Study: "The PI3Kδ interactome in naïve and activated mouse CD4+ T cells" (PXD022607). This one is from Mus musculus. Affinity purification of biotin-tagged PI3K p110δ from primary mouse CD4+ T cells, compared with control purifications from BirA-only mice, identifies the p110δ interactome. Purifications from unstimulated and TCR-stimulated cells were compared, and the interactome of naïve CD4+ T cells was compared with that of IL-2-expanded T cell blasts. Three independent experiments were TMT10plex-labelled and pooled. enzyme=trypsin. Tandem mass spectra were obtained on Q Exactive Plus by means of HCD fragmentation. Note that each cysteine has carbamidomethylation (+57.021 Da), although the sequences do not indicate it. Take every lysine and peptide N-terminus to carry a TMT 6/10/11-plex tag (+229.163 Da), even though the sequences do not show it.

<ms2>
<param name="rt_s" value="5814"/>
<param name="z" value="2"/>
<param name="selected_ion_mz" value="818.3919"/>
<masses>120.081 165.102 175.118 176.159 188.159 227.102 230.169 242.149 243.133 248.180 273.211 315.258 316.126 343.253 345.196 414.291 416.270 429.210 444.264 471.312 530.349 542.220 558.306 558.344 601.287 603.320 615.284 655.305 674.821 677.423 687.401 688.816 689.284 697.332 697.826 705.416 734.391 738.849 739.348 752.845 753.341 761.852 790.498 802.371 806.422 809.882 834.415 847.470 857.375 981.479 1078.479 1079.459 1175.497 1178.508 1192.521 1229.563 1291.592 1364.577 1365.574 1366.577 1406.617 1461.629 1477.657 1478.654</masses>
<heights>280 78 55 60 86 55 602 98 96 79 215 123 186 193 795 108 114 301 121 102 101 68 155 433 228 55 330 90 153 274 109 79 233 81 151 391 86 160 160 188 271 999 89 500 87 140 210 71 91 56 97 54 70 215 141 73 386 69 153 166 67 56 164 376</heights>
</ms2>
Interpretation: DVNFEFPEFQL with a sodium ion in place of a proton (+21.982 Da) (unlocalised), 90%
Source protein: Small ribosomal subunit protein eS7 (Rps7, P62082)
Fragment ions: 120.081 (imm. F) | 230.169 (intact tag) | 242.149 (y2-H2O) | 243.133 (y2-NH3) | 345.196 (b1) | 416.270 (a2) | 444.264 (b2) | 558.306 (b3) | 655.305 (y5) | 802.371 (y6) | 806.422 (a5) | 809.882 (precursor-NH3 2+) | 834.415 (b5) | 981.479 (b6) | 1078.479 (y8) | 1175.497 (y9-NH3) | 1192.521 (y9) | 1229.563 (b8) | 1291.592 (y10)